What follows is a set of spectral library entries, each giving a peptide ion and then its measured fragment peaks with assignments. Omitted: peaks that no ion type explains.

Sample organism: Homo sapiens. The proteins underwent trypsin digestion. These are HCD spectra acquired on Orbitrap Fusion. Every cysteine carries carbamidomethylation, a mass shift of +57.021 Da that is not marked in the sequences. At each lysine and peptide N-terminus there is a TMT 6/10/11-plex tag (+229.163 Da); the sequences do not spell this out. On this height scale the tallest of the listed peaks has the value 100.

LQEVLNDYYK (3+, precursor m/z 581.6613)
136.075 79 imm Y
202.082 4 internal-ND-CO
228.134 4 internal-LN
230.077 7 internal-ND
230.169 41 tag ion
315.259 8 a1
343.160 6 internal-LND
343.254 23 b1
376.274 67 y1
471.312 33 b2
539.336 74 y2
572.357 15 a3
600.353 100 b3
671.427 14 a4
699.424 52 b4
702.398 24 y3
812.514 15 b5
817.428 8 y4
931.470 9 y5
How sure: 0.99